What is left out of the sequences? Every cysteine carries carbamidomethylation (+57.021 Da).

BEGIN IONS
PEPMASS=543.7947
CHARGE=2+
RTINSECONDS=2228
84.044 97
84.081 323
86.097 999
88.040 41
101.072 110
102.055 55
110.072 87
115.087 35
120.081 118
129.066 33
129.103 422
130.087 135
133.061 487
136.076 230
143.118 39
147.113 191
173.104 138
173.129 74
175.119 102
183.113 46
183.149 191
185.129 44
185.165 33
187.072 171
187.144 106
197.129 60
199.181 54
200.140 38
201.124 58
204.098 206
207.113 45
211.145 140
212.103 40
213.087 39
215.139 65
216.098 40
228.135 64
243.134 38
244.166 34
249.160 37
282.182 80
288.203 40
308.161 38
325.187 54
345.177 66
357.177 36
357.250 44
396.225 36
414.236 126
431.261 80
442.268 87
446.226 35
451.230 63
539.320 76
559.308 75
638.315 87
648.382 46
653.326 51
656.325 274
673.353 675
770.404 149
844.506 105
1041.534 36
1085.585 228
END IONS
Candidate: SKETLNPLAN, very high, 99%
Monoisotopic mass: 1085.5717 Da | Error: +2.9 ppm | Matched intensity: 59% | Peptide ends: one end was not made by the enzyme | Stretches of unproven order: S1-E3
Identified fragments: [(84.04, "E-H2O immonium"), (84.08, "K-NH3 immonium"), (86.10, "L/I immonium"), (102.06, "E immonium"), (133.06, "y1"), (183.15, "int PL-CO"), (185.13, "int LA"), (187.07, "y2-NH3"), (187.14, "int TL-CO"), (197.13, "int TL-H2O"), (200.14, "int LN-CO"), (204.10, "y2"), (211.15, "int PL"), (212.10, "int NP"), (215.14, "int TL"), (228.14, "int LN"), (282.18, "int PLA"), (325.19, "int LNP"), (345.18, "b3"), (396.23, "y4-H2O"), (414.24, "y4"), (446.23, "b4"), (559.31, "b5"), (656.33, "b6-NH3"), (673.35, "b6"), (770.40, "b7")]

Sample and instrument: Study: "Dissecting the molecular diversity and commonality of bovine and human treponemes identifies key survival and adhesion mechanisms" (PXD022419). Conditions of this sample: organism: Treponema phagedenis; material: cell pellet. Enzyme: trypsin. Run on Q Exactive.